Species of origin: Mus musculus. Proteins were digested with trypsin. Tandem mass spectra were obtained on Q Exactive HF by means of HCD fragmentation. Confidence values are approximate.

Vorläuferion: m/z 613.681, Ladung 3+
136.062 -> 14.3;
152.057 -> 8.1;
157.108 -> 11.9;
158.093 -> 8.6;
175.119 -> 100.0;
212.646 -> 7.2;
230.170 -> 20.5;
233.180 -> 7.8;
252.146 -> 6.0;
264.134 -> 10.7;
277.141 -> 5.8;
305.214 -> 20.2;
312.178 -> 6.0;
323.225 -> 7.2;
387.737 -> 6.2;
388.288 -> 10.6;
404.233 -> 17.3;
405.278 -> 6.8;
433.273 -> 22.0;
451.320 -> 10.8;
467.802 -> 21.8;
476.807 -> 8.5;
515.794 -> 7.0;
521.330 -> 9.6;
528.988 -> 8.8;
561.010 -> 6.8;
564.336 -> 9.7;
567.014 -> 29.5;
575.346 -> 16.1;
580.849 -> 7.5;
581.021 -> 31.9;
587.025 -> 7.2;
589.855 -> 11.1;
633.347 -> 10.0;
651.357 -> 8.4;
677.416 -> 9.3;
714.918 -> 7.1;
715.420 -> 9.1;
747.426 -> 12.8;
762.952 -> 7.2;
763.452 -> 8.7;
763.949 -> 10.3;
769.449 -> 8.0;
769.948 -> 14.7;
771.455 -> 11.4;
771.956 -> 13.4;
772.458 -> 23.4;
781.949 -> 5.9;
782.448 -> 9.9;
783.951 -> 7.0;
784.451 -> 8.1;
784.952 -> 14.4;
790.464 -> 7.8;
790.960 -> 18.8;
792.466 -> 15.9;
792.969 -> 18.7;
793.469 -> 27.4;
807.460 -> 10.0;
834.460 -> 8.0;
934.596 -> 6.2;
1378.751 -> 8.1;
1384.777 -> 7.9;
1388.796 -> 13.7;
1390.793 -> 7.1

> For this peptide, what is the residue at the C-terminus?
Arginine, i.e. R.

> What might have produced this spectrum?
#1 [+304.2071]-QK[+304.2071]S[+79.9663]PEIHRR, secure, 98%

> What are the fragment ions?
  157.108 y1-H2O
  158.093 y1-NH3
  175.119 y1
  305.214 intact tag
  404.233 y6^2
  405.278 a1
  433.273 b1
  467.802 b3-H3PO4^2
  564.336 y4-NH3
  580.849 b5-H3PO4^2
  581.021 prec-H3PO4^3
  633.347 internal PEIHR
  807.460 y6
  934.596 b3-H3PO4

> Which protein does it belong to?
Bcl-2-associated transcription factor 1 (Bclaf1, Q8K019), residues 644 to 652.